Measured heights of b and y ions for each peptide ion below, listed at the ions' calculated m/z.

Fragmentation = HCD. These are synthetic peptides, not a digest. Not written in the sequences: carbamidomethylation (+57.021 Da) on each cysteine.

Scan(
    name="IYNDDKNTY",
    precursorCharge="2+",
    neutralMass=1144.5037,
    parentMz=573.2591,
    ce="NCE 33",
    ions=[(182.081, 43, "y1"), (277.155, 43, "b2"), (283.129, 17, "y2"), (391.198, 5, "b3"), (397.172, 4, "y3"), (482.722, 2, "b8²⁺"), (506.225, 3, "b4"), (516.717, 2, "y8²⁺"), (525.267, 25, "y4"), (621.251, 4, "b5"), (640.294, 32, "y5"), (749.346, 4, "b6"), (755.321, 32, "y6"), (863.389, 10, "b7"), (869.364, 100, "y7"), (964.437, 8, "b8"), (1032.427, 46, "y8")]
)

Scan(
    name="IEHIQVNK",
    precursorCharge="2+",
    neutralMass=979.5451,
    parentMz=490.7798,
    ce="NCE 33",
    ions=[(147.113, 100, "y1"), (243.134, 10, "b2"), (261.156, 43, "y2"), (301.187, 10, "y5²⁺"), (360.224, 12, "y3"), (369.716, 69, "y6²⁺"), (380.193, 78, "b3"), (434.238, 24, "y7²⁺"), (488.283, 31, "y4"), (493.277, 20, "b4"), (601.367, 35, "y5"), (621.336, 31, "b5"), (720.404, 22, "b6"), (738.426, 49, "y6"), (867.468, 10, "y7")]
)

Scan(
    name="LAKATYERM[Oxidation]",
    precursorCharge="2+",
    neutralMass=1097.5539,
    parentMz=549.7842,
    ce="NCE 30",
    ions=[(166.053, 13, "y1"), (185.128, 11, "b2"), (313.223, 9, "b3"), (322.154, 7, "y2"), (384.261, 24, "b4"), (451.197, 7, "y3"), (457.724, 100, "y7²⁺"), (493.242, 32, "y8²⁺"), (614.260, 17, "y4"), (715.308, 58, "y5"), (786.345, 81, "y6"), (914.440, 21, "y7"), (985.477, 4, "y8")]
)

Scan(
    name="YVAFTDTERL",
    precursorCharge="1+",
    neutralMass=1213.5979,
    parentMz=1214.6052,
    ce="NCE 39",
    ions=[(132.102, 1, "y1"), (263.139, 100, "b2"), (288.203, 27, "y2"), (334.176, 59, "b3"), (417.246, 7, "y3"), (481.245, 3, "b4"), (518.293, 55, "y4"), (633.320, 8, "y5"), (697.319, 2, "b6"), (734.368, 2, "y6"), (881.436, 3, "y7"), (1083.510, 8, "b9")]
)

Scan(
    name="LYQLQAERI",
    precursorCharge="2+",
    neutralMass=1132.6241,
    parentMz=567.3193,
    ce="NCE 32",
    ions=[(277.155, 26, "b2"), (288.203, 15, "y2"), (308.674, 2, "y5²⁺"), (405.213, 32, "b3"), (417.246, 13, "y3"), (429.246, 2, "y7²⁺"), (488.283, 46, "y4"), (510.777, 3, "y8²⁺"), (518.297, 3, "b4"), (616.341, 81, "y5"), (729.425, 98, "y6"), (857.484, 100, "y7"), (1020.547, 18, "y8")]
)

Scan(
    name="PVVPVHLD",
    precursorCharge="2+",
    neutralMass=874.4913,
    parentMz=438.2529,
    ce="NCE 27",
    ions=[(197.128, 100, "b2"), (247.129, 7, "y2"), (290.658, 2, "y5²⁺"), (296.197, 27, "b3"), (315.192, 39, "b6²⁺"), (371.734, 5, "b7²⁺"), (384.188, 42, "y3"), (393.250, 4, "b4"), (483.256, 4, "y4"), (492.318, 16, "b5"), (580.309, 84, "y5"), (629.377, 10, "b6"), (679.377, 78, "y6"), (778.446, 18, "y7")]
)

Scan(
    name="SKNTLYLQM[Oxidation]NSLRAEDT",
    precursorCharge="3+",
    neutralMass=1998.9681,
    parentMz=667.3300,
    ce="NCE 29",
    ions=[(120.066, 61, "y1"), (216.134, 55, "b2"), (235.092, 50, "y2"), (330.177, 19, "b3"), (354.190, 7, "b6²⁺"), (364.135, 3, "y3"), (396.198, 3, "y7²⁺"), (410.732, 9, "b7²⁺"), (431.225, 23, "b4"), (435.172, 4, "y4"), (474.761, 7, "b8²⁺"), (526.737, 9, "y9²⁺"), (544.309, 66, "b5"), (548.279, 8, "b9²⁺"), (590.767, 19, "y10²⁺"), (591.273, 58, "y5"), (647.309, 19, "y11²⁺"), (648.816, 6, "b11²⁺"), (704.357, 73, "y6"), (705.358, 19, "b12²⁺"), (707.372, 100, "b6"), (728.840, 9, "y12²⁺"), (783.409, 12, "b13²⁺"), (791.389, 63, "y7"), (818.927, 8, "b14²⁺"), (820.456, 44, "b7"), (883.449, 11, "b15²⁺"), (905.432, 97, "y8"), (940.962, 20, "b16²⁺"), (948.515, 22, "b8"), (1052.468, 69, "y9"), (1095.550, 4, "b9"), (1180.526, 20, "y10"), (1293.610, 6, "y11")]
)

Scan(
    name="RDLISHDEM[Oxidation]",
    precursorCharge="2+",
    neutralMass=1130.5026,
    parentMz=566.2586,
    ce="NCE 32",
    ions=[(166.053, 37, "y1"), (272.135, 8, "b2"), (295.096, 5, "y2"), (361.701, 12, "b6²⁺"), (385.219, 7, "b3"), (410.123, 4, "y3"), (419.214, 100, "b7²⁺"), (483.736, 53, "b8²⁺"), (498.303, 32, "b4"), (547.182, 8, "y4"), (585.336, 36, "b5"), (634.214, 9, "y5"), (722.394, 24, "b6"), (837.421, 26, "b7"), (860.382, 2, "y7"), (966.464, 7, "b8")]
)